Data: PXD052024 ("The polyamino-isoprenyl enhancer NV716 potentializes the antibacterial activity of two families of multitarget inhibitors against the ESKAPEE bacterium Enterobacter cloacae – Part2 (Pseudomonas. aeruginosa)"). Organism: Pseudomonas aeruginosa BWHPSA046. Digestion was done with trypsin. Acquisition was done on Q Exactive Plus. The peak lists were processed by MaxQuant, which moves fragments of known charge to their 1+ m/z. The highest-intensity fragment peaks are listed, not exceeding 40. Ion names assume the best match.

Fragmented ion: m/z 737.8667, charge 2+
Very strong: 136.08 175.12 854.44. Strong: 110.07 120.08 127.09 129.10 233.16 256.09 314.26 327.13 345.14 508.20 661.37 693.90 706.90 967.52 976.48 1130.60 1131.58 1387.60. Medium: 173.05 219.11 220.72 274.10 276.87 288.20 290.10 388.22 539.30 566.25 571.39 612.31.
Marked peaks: y1 (175.12), y8 (854.44), y9 (967.52), y10 (1130.60), b2 (274.10), b3 (345.14), b4 (508.20), b2-H2O (256.09), b3-H2O (327.13), immonium H (110.07), immonium Y (136.08)
Candidate sequences:
1. D[Carbamidomethyl]TAYLAEASHIAR (more likely than not, 70%)
2. [Carbamidomethyl]-DTAYLAEASHIAR (less likely, 15%)
Observed mass: 1473.719 Da